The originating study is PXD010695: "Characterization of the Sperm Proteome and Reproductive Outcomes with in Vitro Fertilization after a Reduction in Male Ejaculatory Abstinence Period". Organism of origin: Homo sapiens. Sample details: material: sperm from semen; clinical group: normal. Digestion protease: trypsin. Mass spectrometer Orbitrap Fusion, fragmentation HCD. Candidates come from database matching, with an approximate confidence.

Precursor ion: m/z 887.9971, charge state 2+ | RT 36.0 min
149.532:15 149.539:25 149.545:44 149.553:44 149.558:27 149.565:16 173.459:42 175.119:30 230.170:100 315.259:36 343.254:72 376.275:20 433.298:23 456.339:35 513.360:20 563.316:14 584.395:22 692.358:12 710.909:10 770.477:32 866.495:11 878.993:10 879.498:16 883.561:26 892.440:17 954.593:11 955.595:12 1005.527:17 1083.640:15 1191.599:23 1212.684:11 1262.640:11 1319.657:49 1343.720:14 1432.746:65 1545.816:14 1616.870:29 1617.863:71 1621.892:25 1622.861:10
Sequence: [+229.1629]-ILGAWLAEETSSLR
Chance of being right: 0.99
PTMs: a TMT 6/10/11-plex tag on the N-terminus; Chemical formula: C77[13C]4H132N19[15N]O24; Precursor mass error: -1.8 ppm; Matched intensity: 60%; Taxon: Homo sapiens; Observed mass: 1773.980 Da; Order taken from the database: T10-L13
Peak identities:
149.532 15 unknown
149.539 25 unknown
149.545 44 unknown
149.553 44 unknown
149.558 27 unknown
149.565 16 unknown
173.459 42 unknown
175.119 30 y1
230.170 100 intact tag
315.259 36 a1
343.254 72 b1
376.275 20 unknown
433.298 23 unknown
456.339 35 b2
513.360 20 b3
563.316 14 y5
584.395 22 b4
692.358 12 y6
710.909 10 unknown
770.477 32 b5
866.495 11 unknown
878.993 10 precursor-H2O^2
879.498 16 precursor-H2O^2 isotope
883.561 26 b6
892.440 17 y8
954.593 11 b7
955.595 12 b7 isotope
1005.527 17 y9
1083.640 15 b8
1191.599 23 y10
1212.684 11 b9
1262.640 11 y11
1319.657 49 y12
1343.720 14 unknown
1432.746 65 y13
1545.816 14 unknown
1616.870 29 unknown
1617.863 71 unknown
1621.892 25 unknown
1622.861 10 unknown